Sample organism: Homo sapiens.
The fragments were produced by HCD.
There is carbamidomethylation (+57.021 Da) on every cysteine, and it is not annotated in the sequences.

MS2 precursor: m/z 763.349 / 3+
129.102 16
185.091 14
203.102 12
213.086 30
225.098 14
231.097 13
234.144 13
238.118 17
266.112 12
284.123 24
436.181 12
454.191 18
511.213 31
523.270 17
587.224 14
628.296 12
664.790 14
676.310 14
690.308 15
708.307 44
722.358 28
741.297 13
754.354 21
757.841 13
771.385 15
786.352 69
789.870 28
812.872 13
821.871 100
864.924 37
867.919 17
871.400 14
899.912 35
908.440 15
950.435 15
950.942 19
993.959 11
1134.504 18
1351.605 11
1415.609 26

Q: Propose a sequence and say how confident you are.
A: ETASTGVAGVSSAM(ox)DHTFSTTSK 0.99

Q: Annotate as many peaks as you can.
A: 129.102 y(1)-H2O, 203.102 a(2), 213.086 b(2)-H2O, 231.097 b(2), 234.144 y(2), 284.123 b(3)-H2O, 523.270 y(5), 628.296 b(7)-H2O, 664.790 y(12)^2+, 676.310 y(13)-CH4SO^2+, 708.307 y(13)^2+, 754.354 y(7)-NH3, 757.841 y(14)^2+, 771.385 y(7), 786.352 y(15)^2+, 789.870 y(16)-CH4SO^2+, 812.872 y(16)-H2O^2+, 821.871 y(16)^2+, 867.919 y(18)-CH4SO^2+, 871.400 y(17)^2+, 899.912 y(18)^2+, 908.440 y(8), 950.435 y(19)^2+, 950.942 y(19)^2+ isotope, 993.959 y(20)^2+, 1351.605 y(13)-CH4SO, 1415.609 y(13)

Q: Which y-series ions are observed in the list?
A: y2, y5, y7, y8, y12, y13, y14, y15, y16, y17, y18, y19 and y20.

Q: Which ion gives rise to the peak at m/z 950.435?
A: The peak at m/z 950.435 belongs to y(19)^2+, i.e. the last 19 residues (TGVAGVSSAMDHTFSTTSK), charge 2+.

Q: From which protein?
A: Reticulon-1 (RTN1, Q16799), residues 76 to 98.

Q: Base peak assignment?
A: The signal at m/z 821.871 is annotated y(16)^2+: the last 16 residues (AGVSSAMDHTFSTTSK), charge 2+.